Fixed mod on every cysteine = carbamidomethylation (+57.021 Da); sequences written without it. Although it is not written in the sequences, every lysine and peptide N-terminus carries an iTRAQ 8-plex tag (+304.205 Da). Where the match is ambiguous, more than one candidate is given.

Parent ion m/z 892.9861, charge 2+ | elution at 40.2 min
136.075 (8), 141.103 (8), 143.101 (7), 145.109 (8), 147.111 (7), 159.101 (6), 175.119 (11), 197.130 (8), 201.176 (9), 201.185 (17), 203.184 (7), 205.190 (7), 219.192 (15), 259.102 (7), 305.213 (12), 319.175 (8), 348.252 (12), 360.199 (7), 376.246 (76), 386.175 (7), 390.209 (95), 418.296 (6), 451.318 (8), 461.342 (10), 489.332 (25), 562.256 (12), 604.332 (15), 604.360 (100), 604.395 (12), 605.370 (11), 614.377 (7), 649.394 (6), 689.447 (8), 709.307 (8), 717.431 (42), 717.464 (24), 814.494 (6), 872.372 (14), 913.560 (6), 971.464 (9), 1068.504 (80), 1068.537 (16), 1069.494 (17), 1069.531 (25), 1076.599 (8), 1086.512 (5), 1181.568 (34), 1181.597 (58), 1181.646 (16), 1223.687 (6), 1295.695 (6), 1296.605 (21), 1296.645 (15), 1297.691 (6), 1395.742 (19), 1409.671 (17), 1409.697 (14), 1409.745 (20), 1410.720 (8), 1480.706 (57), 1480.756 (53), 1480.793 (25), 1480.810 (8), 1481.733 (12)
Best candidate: ALDLPVYFGDAGSR
Estimated probability: 0.99
Molecular formula: C74[13C]7H125N20[15N]O24; Mass error: +9.2 ppm; Share of listed intensity explained: 53%; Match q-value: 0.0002; Order not shown by the fragments: Y7-F8, G9-D10, G12-S13
Fragment annotation: Y immonium (136.075), y1 (175.119), intact tag (305.213), y3 (319.175), a1 (348.252), b1 (376.246), y4 (390.209), a2 (461.342), b2 (489.332), y6 (562.256), b3 (604.360), a4 (689.447), b4 (717.431), b5 (814.494), b6 (913.560), y9 (971.464), y10 (1068.504), y11 (1181.597), b8 (1223.687), y12 (1296.605), b10 (1395.742), y13 (1409.697)

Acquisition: The sample was sourced from Arachis hypogaea. Conditions of this sample: run type: fraction series; material: shell; extract: high-pH reversed-phase peptide fraction; itraq channels: mixed treatment conditions. Proteins were subjected to digestion with trypsin. Instrument used: TripleTOF 5600.